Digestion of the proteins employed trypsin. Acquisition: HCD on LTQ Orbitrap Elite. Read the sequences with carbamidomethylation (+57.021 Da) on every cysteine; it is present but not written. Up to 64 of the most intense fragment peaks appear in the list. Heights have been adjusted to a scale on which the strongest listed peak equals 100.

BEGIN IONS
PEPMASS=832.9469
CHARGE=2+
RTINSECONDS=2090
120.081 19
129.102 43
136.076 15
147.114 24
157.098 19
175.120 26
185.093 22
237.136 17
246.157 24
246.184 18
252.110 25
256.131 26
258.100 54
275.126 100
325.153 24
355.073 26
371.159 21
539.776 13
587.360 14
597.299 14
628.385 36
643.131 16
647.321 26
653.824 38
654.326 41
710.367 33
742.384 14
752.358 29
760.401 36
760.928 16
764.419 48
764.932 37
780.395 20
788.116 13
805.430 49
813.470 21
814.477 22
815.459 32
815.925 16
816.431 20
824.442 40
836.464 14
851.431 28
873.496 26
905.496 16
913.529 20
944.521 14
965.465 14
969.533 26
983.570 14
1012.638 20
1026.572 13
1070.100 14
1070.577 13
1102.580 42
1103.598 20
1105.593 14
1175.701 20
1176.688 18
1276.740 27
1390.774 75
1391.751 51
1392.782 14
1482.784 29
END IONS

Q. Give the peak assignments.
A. [(129.102, "y1-H2O+"), (136.076, "Imm-Y"), (147.114, "y1+"), (246.184, "y2+"), (275.126, "b2+"), (371.159, "b3-H2O+"), (539.776, "b9++"), (587.360, "y5+"), (653.824, "b11++"), (654.326, "b11++ M+1"), (710.367, "b12++"), (752.358, "b6+"), (764.419, "y13++"), (814.477, "y7+"), (824.442, "precursor-NH3++"), (851.431, "b7+"), (913.529, "y8+"), (965.465, "b8+"), (1012.638, "y9+"), (1175.701, "y10+"), (1276.740, "y11+"), (1390.774, "y12+")]

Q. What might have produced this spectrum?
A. HHNTYVVNLNNLVK
Assignment confidence: very strong, 99%
Alternatives: n/a

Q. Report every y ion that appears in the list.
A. y1, y2, y5, y7, y8, y9, y10, y11, y12 and y13.

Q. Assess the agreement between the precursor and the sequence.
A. A theoretical m/z of 832.9470 puts the error at -0.1 ppm.

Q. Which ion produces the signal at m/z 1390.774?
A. The peak at m/z 1390.774 is the ion y12+, which here means the last 12 residues (NTYVVNLNNLVK), charge 1+.

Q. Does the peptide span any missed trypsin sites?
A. Missed cleavages: none.